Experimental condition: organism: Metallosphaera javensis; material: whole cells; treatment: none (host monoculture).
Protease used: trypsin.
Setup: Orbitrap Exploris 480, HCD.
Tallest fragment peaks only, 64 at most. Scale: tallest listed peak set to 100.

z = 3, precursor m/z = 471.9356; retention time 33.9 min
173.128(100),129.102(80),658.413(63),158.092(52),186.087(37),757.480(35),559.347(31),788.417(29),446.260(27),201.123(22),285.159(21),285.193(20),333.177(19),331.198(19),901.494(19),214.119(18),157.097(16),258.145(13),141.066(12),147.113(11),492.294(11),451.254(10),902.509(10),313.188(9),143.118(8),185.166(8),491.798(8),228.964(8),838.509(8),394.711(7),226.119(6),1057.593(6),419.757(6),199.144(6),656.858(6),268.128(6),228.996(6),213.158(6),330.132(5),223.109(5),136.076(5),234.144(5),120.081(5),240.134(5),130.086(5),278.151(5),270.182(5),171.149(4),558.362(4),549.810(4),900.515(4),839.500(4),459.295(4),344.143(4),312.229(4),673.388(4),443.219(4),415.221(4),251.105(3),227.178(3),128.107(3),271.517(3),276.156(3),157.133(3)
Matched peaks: y1-H2O = 129.102, y1-NH3 = 130.086, y1 = 147.113, y3-H2O 2+ = 157.097, a2 = 173.128, b2 = 201.123, int(GVG) = 214.119, y2 = 234.144, b3-H2O = 240.134, b3 = 258.145, int(GVI) = 270.182, y3-H2O = 313.188, int(N[+0.9840]DV) = 330.132, y3 = 331.198, int(IN[+0.9840]D) = 344.143, y7 2+ = 394.711, y8 2+ = 451.254, y4 = 459.295, y5 = 558.362, y6 = 673.388, y7 = 788.417, y8 = 901.494, y10 = 1057.593
Candidate: TVGVGVIN[+0.9840]DVKPSK 99%
Precursor mass error: -1.8 ppm
Explained intensity: 45%
Observed mass: 1412.785 Da